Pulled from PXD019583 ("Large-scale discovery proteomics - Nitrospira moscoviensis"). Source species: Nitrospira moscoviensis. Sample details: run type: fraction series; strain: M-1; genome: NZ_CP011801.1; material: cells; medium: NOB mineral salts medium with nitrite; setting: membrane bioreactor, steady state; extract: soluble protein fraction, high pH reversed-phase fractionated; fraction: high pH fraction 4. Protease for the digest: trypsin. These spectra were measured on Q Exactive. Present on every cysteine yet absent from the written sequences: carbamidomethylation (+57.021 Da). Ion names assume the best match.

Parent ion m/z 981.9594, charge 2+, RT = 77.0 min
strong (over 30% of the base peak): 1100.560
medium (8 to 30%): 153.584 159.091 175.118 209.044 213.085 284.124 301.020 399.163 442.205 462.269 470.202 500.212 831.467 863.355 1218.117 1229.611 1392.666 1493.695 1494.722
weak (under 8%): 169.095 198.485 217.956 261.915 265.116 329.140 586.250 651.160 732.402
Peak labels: y1 +R (175.118) | y4 +VTS (462.269) | y7 +AQA (732.402) | y8 +V (831.467) | y11 +PGD (1100.560) | y12 +E (1229.611) | y13 +Y (1392.666) | y14 +T (1493.695) | b2 +AP (169.095) | b3 +D (284.124) | b4 +W (470.202) | b7 +TYE (863.355) | a4 (442.205) | internal PD (213.085) | internal TY (265.116) | internal PDW (399.163) | internal PDWT (500.212) | imm W (159.091)
Putative peptide: APDWTYEPGDVAQAVTSR - 99%
Mods: none; Chemical formula: C86H127N23O30; Calculated monoisotopic mass: 1961.9119 Da; Mass error: -3.9 ppm; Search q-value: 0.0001; Precursor neutral mass: 1961.904 Da; Order taken from the database: A1-P2, P8-D10, A12-A14, V15-S17